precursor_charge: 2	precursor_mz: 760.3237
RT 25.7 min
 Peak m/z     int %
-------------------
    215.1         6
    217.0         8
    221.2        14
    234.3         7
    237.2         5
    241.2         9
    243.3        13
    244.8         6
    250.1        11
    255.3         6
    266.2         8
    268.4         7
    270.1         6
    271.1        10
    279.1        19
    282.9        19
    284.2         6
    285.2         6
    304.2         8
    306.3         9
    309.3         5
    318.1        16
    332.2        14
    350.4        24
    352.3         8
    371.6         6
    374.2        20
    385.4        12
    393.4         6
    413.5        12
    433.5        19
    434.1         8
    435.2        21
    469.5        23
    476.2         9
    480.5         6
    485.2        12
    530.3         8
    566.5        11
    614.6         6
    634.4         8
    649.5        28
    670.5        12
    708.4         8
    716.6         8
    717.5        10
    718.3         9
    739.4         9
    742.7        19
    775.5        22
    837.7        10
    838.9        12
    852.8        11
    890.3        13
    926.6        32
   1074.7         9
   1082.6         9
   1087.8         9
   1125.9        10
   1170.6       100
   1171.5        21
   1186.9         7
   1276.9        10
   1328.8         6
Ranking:
#1 TTM(+15.99)PFYNSEEER (prob. 0.90)
Modifications: oxidation on M3 | Formula: C64H94N16O25S | Theoretical neutral mass: 1518.6297 Da | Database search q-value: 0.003 | Protein: Zinc finger, MYND domain containing 12 (Zmynd12, A2BGJ5) | Species: Mus musculus
Identified fragments: 1170.6 = y9+, 926.6 = y7+, 649.5 = y5+, 350.4 = b3+, 1171.5 = y9+ iso1, 433.5 = y3+, 332.2 = b3-H2O+, 566.5 = a5+, 1087.8 = b9+, 739.4 = b6-H2O+, 304.2 = y2+, 1328.8 = b11-NH3+

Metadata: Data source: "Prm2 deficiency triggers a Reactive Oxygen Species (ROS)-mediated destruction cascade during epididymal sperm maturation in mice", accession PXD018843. The biological material was derived from Mus musculus. The proteins were cleaved with trypsin. Instrument: LTQ Orbitrap Elite; fragmentation: CID. Fragment m/z values are accurate only to about 0.5.